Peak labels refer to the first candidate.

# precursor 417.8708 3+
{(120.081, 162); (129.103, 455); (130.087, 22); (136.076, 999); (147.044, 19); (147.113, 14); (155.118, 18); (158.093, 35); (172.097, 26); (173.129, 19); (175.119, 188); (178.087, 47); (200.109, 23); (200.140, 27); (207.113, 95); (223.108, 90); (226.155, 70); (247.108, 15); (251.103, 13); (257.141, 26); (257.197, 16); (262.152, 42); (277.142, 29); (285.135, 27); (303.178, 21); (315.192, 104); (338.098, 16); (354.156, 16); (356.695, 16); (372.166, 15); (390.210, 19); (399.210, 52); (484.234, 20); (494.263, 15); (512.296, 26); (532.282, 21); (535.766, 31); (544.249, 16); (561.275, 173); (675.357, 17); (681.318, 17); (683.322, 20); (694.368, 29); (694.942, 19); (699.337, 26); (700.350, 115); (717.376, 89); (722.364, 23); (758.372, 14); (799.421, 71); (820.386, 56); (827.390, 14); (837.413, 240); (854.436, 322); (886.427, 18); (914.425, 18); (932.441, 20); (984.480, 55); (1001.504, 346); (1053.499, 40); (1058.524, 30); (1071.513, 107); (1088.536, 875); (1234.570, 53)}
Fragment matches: 175.12 -> y1 +R; 303.18 -> y2 +Q; 390.21 -> y3 +S; 561.28 -> y5 +GN; 717.38 -> y6 +R; 854.44 -> y7 +H; 1001.50 -> y8 +F; 1088.54 -> y9 +S; 251.10 -> b2 +YS; 158.09 -> y1-NH3; 544.25 -> y5-NH3; 700.35 -> y6-NH3; 837.41 -> y7-NH3; 984.48 -> y8-NH3; 1071.51 -> y9-NH3; 535.77 -> y9-H2O 2+; 223.11 -> a2; 257.14 -> int. FH-CO; 285.14 -> int. FH; 354.16 -> int. SFH-H2O; 372.17 -> int. SFH; 120.08 -> imm F; 136.08 -> imm Y
Putative peptide: YSFHRGNSQR
ID confidence: confident, 99%
Monoisotopic mass: 1250.5905 Da | Cleavages seen: 8 of 9 | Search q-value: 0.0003 | Source protein: HIG1 domain family member 2A, mitochondrial (HIGD2A, Q9BW72) | Residues: 65-74 | Organism: Homo sapiens | Precursor neutral mass: 1250.591 Da | Order not fixed by the main ion series: G6-N7

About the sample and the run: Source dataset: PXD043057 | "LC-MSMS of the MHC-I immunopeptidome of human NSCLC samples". The sample under study is from Homo sapiens. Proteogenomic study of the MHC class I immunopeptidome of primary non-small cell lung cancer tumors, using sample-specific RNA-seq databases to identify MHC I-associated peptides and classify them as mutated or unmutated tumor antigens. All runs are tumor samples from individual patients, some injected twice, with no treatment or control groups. Experimental condition: material: lung tumor tissue; clinical group: non-small cell lung carcinoma; extract: MHC class I immunoprecipitation (W6/32), eluted peptides. Keep in mind that nobody digested this sample with a protease before measuring it. The data come from orbitrap.